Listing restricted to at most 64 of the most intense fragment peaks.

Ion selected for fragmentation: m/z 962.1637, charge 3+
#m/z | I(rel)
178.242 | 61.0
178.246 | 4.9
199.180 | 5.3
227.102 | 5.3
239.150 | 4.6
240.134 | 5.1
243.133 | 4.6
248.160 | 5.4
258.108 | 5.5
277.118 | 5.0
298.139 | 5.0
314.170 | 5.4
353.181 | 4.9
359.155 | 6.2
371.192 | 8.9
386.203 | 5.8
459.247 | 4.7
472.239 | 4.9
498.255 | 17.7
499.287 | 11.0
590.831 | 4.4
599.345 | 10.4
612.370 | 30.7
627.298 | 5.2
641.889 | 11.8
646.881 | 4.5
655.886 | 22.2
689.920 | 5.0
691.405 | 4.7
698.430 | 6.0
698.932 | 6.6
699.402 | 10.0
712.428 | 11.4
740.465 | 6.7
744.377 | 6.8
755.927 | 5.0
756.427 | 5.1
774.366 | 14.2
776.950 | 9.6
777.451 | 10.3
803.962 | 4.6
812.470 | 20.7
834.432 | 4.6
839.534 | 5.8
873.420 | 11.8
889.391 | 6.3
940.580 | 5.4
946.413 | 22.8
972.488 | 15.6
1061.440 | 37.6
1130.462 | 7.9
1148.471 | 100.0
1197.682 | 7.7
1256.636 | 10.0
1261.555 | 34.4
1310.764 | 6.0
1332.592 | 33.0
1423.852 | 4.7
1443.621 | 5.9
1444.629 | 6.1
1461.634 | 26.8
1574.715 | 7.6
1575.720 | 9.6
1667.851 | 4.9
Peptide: KQEIIKVTEQLIEAISN[Deamidated]GDFESYTK, probability 0.99
Chemical formula: C128H206N30O45; Explained intensity: 75%; Bond coverage: 19 of 24; From protein: Calcium/calmodulin-dependent protein kinase type II subunit alpha (CAMK2A, Q9UQM7); Observed mass: 2883.469 Da; Order taken from the database: K1-E3, E9-Q10, S22-Y23, T24-K25
What each peak is: 1148.471 (y10); 1061.440 (y9); 1261.555 (y11); 1332.592 (y12); 612.370 (b5); 1461.634 (y13); 946.413 (y8); 655.886 (b11²⁺); 812.470 (b14²⁺); 498.255 (y4); 774.366 (y6); 712.428 (b12²⁺); 499.287 (b4); 599.345 (b10²⁺); 777.451 (b13²⁺ iso1); 1575.720 (y14 iso1); 776.950 (b13²⁺); 371.192 (int(QEI)); 1130.462 (y10-H2O); 1197.682 (b10); 1574.715 (y14); 740.465 (b6); 889.391 (y7); 359.155 (int(TEQ)); 1444.629 (y13-H2O iso1); 1310.764 (b11); 1443.621 (y13-H2O); 839.534 (b7); 386.203 (b3); 258.108 (int(QE)); 248.160 (y2); 940.580 (b8); 314.170 (int(IEA)); 627.298 (y5); 240.134 (b2-NH3); 277.118 (int(FE)); 353.181 (int(QEI-H2O)); 472.239 (int(TEQL)); 1423.852 (b12); 803.962 (b14-NH3²⁺); 239.150 (b2-H2O); 243.133 (int(EI)); 646.881 (b11-H2O²⁺); 590.831 (b10-NH3²⁺)

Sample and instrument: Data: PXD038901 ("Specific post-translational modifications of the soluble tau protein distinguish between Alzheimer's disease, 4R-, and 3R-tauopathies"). In terms of species, the sample is from Homo sapiens. Sample details: material: post mortem brain cortex. Digestion: trypsin. These are HCD spectra acquired on Orbitrap Fusion Lumos.